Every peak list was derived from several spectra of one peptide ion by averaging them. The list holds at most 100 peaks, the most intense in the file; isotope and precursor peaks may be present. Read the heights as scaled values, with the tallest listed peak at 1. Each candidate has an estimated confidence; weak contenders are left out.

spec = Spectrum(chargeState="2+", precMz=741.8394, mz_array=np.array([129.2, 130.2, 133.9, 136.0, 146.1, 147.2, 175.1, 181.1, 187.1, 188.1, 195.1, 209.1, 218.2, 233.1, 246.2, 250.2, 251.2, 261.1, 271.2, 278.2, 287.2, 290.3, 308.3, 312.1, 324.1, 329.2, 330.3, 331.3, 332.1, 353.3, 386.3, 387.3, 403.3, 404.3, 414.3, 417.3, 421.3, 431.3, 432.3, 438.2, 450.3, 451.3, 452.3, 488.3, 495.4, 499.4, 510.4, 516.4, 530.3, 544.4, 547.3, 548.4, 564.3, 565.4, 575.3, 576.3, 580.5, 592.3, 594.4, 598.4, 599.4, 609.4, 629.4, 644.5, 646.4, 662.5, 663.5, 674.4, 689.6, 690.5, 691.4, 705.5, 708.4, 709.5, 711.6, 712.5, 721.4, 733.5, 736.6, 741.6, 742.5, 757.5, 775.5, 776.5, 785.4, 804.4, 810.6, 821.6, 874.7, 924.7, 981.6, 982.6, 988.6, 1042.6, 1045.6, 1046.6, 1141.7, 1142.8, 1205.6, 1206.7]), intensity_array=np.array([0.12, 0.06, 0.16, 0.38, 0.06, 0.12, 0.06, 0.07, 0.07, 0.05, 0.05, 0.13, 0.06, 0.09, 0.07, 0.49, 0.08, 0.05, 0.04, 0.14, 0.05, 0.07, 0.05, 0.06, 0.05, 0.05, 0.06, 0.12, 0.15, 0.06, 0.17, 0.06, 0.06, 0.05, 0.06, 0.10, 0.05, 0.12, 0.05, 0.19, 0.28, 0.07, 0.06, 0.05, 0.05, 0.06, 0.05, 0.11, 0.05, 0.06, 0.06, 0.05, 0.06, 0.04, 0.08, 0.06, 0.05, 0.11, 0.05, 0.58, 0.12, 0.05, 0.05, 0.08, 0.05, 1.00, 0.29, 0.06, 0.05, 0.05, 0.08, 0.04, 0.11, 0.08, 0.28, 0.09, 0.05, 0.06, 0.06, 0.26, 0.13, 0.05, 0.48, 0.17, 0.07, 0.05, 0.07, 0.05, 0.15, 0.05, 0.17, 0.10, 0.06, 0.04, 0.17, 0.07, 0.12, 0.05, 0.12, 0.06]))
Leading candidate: NYC[Carbamidomethyl]GNVLPDGM[Oxidation]VK (near certain)
Elemental formula: C62H99N17O21S2
Calculated monoisotopic mass: 1481.6643 Da
Intensity explained: 45%
Bonds covered: 10 of 12
Order not fixed by the main ion series: N1-Y2, G10-M11
What each peak is: 129.2 y1-H2O; 136.0 Y immonium; 147.2 y1; 246.2 y2; 250.2 a2; 261.1 b2-NH3; 278.2 b2; 421.3 b3-NH3; 438.2 b3; 450.3 y4; 451.3 y4 13C; 547.3 y5-H2O; 565.4 y5; 592.3 b5-NH3; 662.5 y6; 663.5 y6 13C; 691.4 b6-NH3; 708.4 b6; 757.5 y7-H2O; 775.5 y7; 776.5 y7 13C; 804.4 b7-NH3; 874.7 y8; 988.6 y9; 1045.6 y10; 1046.6 y10 13C; 1205.6 y11; 1206.7 y11 13C

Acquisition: This one is from Zea mays. Peptides were fragmented with HCD. Fragment masses are of low resolution, good to about 0.5 m/z.